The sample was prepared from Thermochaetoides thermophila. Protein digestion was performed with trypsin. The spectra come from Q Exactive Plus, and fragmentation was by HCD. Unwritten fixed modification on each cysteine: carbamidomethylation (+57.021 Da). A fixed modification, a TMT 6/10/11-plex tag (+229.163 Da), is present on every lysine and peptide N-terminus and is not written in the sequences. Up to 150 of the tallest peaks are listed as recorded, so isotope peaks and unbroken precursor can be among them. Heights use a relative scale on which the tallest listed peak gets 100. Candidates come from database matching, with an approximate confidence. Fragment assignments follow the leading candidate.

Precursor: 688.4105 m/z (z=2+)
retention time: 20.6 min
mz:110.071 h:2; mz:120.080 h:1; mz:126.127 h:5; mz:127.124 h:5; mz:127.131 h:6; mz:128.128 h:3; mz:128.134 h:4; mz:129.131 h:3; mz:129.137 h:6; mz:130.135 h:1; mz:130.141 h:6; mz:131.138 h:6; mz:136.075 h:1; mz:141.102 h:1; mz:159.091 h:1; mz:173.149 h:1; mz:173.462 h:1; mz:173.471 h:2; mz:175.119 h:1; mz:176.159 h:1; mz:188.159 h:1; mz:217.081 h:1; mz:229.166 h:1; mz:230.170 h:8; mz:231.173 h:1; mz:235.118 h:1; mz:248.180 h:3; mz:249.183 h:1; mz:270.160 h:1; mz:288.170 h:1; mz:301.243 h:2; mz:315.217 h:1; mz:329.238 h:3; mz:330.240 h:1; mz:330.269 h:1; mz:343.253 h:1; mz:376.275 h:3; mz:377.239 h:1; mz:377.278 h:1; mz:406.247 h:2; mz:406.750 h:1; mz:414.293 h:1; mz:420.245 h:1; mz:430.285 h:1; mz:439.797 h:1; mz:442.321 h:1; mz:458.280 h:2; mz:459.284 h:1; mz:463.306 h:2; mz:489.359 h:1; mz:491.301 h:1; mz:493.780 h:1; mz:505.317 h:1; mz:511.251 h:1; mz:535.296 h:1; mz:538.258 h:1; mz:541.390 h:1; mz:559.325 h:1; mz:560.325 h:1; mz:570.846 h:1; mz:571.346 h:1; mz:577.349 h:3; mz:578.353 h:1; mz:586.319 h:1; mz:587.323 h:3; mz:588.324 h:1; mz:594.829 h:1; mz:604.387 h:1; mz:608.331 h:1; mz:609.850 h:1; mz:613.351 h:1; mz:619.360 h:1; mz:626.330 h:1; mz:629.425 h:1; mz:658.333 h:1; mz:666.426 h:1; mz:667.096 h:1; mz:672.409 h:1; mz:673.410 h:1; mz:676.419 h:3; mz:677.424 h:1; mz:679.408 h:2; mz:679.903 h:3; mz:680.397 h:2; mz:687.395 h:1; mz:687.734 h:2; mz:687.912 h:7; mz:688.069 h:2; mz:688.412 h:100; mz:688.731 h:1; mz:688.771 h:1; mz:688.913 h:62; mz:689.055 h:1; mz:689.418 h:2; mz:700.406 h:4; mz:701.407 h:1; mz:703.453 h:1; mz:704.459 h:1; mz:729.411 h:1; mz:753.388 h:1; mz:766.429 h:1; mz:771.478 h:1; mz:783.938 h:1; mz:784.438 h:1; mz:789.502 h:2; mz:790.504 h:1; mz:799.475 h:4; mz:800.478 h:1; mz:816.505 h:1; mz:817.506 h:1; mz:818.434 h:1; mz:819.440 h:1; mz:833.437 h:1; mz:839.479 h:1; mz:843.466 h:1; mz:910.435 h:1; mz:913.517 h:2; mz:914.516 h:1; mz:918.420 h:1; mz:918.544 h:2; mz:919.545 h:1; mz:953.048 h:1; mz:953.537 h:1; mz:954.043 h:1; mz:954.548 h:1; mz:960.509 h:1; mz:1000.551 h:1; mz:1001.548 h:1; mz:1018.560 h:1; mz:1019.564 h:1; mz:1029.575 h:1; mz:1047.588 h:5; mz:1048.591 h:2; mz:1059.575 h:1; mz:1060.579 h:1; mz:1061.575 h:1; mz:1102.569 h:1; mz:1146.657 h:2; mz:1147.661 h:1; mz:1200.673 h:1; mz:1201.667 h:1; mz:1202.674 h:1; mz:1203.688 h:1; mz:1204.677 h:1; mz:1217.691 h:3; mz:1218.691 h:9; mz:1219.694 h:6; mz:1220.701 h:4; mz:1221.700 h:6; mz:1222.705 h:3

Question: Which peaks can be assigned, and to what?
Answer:
376.275: y(1) +K
463.306: y(2) +S
577.349: y(3) +N
676.419: y(4) +V
789.502: y(5) +L
918.544: y(6) +E
1047.588: y(7) +E
329.238: b(1) +V
458.280: b(2) +E
587.323: b(3) +E
700.406: b(4) +L
799.475: b(5) +V
913.517: b(6) +N
1000.551: b(7) +S
1029.575: y(7)-H2O
301.243: a(1)
430.285: a(2)
559.325: a(3)
672.409: a(4)
771.478: a(5)
679.408: prec-H2O++
679.903: prec-NH3++
688.412: prec++
230.170: cleaved tag
126.127: reporter
127.124: reporter
127.131: reporter
128.128: reporter
128.134: reporter
129.131: reporter
129.137: reporter
130.135: reporter
130.141: reporter
131.138: reporter
231.173: cleaved tag M+1
330.240: b(1) M+1
377.278: y(1) M+1
459.284: b(2) M+1
560.325: a(3) M+1
578.353: y(3) M+1
588.324: b(3) M+1
673.410: a(4) M+1
677.424: y(4) M+1
688.913: prec++ M+1
689.418: prec++ M+2
701.407: b(4) M+1
790.504: y(5) M+1
800.478: b(5) M+1
914.516: b(6) M+1
919.545: y(6) M+1
1001.548: b(7) M+1
1048.591: y(7) M+1

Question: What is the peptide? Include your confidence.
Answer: VEELVNSK
Certainty: near certain

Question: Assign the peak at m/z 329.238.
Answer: m/z 329.238: b(1), the first residue (V), charge 1+.

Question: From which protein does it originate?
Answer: Putative acetoacetyl-CoA protein (CTHT_0029310, G0S843, Chaetomium thermophilum), residues 660 to 667.